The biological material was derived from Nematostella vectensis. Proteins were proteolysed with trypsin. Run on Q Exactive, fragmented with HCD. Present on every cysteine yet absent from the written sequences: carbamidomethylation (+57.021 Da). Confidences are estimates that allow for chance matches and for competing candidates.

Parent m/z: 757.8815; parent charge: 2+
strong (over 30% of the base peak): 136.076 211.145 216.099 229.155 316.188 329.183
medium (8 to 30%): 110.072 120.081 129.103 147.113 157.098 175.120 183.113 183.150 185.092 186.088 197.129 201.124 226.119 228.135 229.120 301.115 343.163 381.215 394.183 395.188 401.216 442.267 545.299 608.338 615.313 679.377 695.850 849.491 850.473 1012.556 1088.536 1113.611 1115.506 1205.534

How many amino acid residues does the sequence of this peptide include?
Residues: 15.

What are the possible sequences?
ANDTTYGLAGAVFSK
Reliability: 0.99
Other contenders: none in contention

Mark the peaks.
immonium F = 120.081; y1-H2O = 129.103; immonium Y = 136.076; y1 = 147.113; b2 = 186.088; int GAV = 228.135; b3 = 301.115; y3 = 381.215; y6 = 608.338; y7 = 679.377; y9 = 849.491; y10 = 1012.556; y11 = 1113.611

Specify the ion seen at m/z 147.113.
At m/z 147.113: y1, corresponding to the last residue (K), charge 1+.